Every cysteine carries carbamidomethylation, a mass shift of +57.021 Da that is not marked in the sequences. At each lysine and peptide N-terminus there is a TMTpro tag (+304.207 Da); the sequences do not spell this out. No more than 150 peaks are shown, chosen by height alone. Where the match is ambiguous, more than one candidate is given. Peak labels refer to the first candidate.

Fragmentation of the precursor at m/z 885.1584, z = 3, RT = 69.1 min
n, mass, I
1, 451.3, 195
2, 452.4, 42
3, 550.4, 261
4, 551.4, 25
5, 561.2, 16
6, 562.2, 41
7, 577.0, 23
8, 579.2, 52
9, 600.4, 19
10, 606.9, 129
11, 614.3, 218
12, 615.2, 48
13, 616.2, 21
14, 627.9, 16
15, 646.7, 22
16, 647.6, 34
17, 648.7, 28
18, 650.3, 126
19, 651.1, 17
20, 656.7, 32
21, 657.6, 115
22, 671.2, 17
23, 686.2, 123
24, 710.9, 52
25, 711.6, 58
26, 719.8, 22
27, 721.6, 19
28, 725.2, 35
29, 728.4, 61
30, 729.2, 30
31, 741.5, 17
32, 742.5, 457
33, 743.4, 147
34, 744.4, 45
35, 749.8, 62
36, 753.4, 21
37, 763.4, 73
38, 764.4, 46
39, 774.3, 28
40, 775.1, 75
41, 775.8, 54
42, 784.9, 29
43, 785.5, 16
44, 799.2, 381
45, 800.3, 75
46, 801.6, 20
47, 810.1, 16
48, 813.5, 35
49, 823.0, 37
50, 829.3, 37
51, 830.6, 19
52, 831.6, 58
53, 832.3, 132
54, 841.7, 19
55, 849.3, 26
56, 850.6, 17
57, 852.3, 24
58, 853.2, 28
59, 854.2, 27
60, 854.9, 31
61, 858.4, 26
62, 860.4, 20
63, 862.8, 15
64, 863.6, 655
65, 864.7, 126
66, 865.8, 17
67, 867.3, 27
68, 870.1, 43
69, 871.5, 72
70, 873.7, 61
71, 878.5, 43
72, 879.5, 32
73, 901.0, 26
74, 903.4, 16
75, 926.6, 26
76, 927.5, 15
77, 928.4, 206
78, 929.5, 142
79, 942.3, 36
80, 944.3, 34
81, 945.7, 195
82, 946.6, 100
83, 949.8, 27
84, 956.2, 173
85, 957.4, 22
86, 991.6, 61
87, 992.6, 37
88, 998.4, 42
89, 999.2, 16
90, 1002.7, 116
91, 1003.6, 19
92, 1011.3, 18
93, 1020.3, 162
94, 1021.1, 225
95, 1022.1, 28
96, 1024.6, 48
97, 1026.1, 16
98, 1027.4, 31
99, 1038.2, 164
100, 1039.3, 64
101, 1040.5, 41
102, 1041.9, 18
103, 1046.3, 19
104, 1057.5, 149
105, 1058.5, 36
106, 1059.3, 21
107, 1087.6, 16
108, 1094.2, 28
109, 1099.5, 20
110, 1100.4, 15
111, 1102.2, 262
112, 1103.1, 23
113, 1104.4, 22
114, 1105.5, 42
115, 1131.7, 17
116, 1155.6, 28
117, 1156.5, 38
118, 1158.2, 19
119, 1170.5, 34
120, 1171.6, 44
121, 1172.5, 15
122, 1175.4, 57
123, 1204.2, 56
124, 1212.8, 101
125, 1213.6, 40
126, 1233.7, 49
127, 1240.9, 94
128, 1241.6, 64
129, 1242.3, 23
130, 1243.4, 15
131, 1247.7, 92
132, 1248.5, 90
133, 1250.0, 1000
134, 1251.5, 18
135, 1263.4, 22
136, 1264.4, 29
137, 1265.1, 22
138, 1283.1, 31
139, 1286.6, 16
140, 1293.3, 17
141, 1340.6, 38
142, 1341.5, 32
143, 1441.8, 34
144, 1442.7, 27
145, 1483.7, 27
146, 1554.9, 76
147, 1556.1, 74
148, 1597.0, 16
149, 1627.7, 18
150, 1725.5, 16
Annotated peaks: 451.3 = y1, 452.4 = y1 iso1, 550.4 = b4^2, 606.9 = b5^2, 614.3 = y2, 615.2 = y2 iso1, 657.6 = b6^2, 686.2 = b7^2, 742.5 = b8^2, 743.4 = y3, 744.4 = y3 iso1, 799.2 = b9^2, 863.6 = b10^2, 871.5 = y4, 928.4 = y5, 929.5 = y5 iso1, 956.2 = b12^2, 1020.3 = b13^2, 1057.5 = y6, 1058.5 = y6 iso1, 1099.5 = b4, 1100.4 = b4 iso1, 1102.2 = b14^2, 1170.5 = y7, 1441.8 = y10, 1442.7 = y10 iso1, 1483.7 = b8, 1554.9 = y11, 1556.1 = y11 iso1
Proposed sequence: SKCDITGLLEGQEYK
Certainty: 99%
Modifications: only the fixed ones | Chemical formula: C98[13C]21H196N22[15N]6O36S | Share of listed intensity explained: 42% | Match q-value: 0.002 | Protein match: Titin (TTN, Q8WZ42) | Residues: 16179-16193 | Observed mass: 2652.453 Da | Residues whose order the peaks leave open: S1-D4

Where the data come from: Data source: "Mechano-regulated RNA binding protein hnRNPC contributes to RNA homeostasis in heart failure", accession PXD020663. The sample originates from Homo sapiens. Digested with trypsin. For these measurements the instrument was Orbitrap Fusion Lumos and fragmentation was done by CID. Fragment tolerance: 0.5 m/z.